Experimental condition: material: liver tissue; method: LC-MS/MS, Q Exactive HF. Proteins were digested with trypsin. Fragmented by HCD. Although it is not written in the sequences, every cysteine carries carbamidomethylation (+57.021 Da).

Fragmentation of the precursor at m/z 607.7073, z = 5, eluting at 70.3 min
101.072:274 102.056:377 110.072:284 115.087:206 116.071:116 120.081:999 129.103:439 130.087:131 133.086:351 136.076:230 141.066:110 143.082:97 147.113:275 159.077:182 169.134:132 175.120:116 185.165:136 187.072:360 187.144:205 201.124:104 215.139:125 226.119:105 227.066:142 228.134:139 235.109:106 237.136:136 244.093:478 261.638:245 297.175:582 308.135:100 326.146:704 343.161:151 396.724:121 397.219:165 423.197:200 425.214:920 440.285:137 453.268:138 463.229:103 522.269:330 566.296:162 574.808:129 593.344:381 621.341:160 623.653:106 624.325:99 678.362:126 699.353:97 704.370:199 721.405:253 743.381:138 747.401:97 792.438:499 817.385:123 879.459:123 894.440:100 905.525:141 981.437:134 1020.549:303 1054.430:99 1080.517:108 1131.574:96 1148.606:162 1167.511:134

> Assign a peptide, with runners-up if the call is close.
STHVPVGEDQVQHMELVQDLAQGFNKK (prob. 99%)

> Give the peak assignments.
120.081 imm F | 425.214 b4 | 326.146 b3 | 297.175 y5(2+) | 792.438 y7 | 244.093 int DQ | 129.103 y1-H2O | 593.344 y5 | 102.056 imm E | 187.072 int GE | 522.269 b5 | 1020.549 y9 | 110.072 imm H | 147.113 y1 | 101.072 imm Q | 721.405 y6 | 261.638 b5(2+) | 704.370 y6-NH3 | 159.077 int GE-CO | 397.219 a4 | 566.296 y10-NH3(2+) | 1148.606 y10 | 621.341 b6 | 343.161 int DQV | 905.525 y8 | 228.134 int QV | 743.381 y19(3+) | 453.268 y8(2+) | 237.136 int HV | 130.087 y1-NH3 | 574.808 y10(2+) | 678.362 b7 | 879.459 y15(2+) | 396.724 y7(2+) | 308.135 b3-H2O | 894.440 b16(2+) | 1131.574 y10-NH3